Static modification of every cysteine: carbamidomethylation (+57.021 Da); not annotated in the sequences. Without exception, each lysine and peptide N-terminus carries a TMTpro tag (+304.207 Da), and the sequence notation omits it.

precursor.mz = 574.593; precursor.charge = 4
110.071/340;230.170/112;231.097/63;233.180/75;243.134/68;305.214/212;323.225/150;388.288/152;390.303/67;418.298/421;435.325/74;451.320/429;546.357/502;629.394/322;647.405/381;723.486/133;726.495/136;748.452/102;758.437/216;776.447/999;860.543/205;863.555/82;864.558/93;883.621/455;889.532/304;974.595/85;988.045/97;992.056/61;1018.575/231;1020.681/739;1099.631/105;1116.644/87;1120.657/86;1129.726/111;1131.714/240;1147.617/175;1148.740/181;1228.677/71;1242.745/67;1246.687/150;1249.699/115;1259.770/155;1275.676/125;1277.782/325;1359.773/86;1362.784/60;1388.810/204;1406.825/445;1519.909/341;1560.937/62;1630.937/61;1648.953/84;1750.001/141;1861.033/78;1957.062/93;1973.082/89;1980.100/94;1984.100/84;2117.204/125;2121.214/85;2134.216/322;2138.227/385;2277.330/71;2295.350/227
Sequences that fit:
1. LQTELEEQHKK, confident
Calculated mass: 2294.3416 Da
Matched intensity: 69%
Bond coverage: 10 of 10
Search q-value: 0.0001
From protein: Family with sequence similarity 184, member A (Fam184a, A0A8I5ZS46)
Order taken from the database: none
Interpreted peaks: 451.320 is y(1); 883.621 is y(2); 1020.681 is y(3); 1148.740 is y(4); 1277.782 is y(5); 1406.825 is y(6); 1519.909 is y(7); 1648.953 is y(8); 1750.001 is y(9); 418.298 is b(1); 546.357 is b(2); 647.405 is b(3); 776.447 is b(4); 889.532 is b(5); 1018.575 is b(6); 1147.617 is b(7); 1275.676 is b(8); 1131.714 is y(4)-NH3; 1259.770 is y(5)-H2O; 1388.810 is y(6)-H2O; 1630.937 is y(8)-H2O; 1861.033 is y(10)-NH3; 629.394 is b(3)-H2O; 758.437 is b(4)-H2O; 390.303 is a(1); 748.452 is a(4); 2295.350 is precursor; 231.097 is int. TE; 243.134 is int. EL; 110.071 is imm(H); 305.214 is intact tag

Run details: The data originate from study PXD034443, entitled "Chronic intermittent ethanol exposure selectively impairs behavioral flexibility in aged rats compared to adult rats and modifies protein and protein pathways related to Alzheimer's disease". Sampled organism(s): Rattus norvegicus. Digested with trypsin. Which instrument? Q Exactive HF.